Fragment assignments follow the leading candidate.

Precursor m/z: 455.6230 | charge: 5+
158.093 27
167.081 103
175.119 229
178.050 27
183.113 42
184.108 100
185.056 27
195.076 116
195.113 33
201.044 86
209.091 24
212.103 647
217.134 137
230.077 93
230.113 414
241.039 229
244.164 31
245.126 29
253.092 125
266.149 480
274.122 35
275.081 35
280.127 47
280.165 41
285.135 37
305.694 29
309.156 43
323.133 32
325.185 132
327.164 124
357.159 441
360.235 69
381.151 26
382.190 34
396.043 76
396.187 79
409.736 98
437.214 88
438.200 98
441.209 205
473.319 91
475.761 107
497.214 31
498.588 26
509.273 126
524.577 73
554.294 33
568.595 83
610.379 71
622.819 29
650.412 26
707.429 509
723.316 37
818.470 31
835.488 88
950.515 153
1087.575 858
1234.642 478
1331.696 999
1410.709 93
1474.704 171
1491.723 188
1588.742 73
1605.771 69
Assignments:
y(1)-NH3 158.09
y(1) 175.12
b(2)-H2O 212.10
internal-PF-CO 217.13
internal-DN 230.08
b(2) 230.11
internal-PF 245.13
internal-HD 253.09
internal-NC[Carbamidomethyl] 275.08
internal-FH 285.14
y(4)++ 305.69
b(3)-H2O 309.16
internal-PNL 325.19
b(3) 327.16
y(2) 360.24
internal-HDQ 381.15
y(6)-NH3++ 409.74
b(4) 441.21
y(3) 473.32
y(7)++ 475.76
internal-PFHD 497.21
b(5) 554.29
y(4) 610.38
y(5) 707.43
y(6)-NH3 818.47
y(6) 835.49
y(7) 950.52
y(8) 1087.58
y(9) 1234.64
y(10) 1331.70
y(11)-NH3 1474.70
y(11) 1491.72
y(12)-NH3 1588.74
y(12) 1605.77
ID: TQPNLDNC[Carbamidomethyl]PFHDQPHLK[Carbamidomethyl]R
Confidence: 0.90
Other candidates: none in contention
Modifications: carbamidomethylation on C8 and carbamidomethylation on K17 | Molecular formula: C97H148N32O30S | Mass error: +1.2 ppm | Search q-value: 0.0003 | Source protein: Cystatin-C (CST3, P01034) | Measured neutral mass: 2273.079 Da

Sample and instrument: organism=Homo sapiens. Digestion was done with trypsin. These spectra were measured on Q Exactive. These are deconvoluted peaks, so an ion of higher charge, the precursor included, can appear at its 1+ m/z.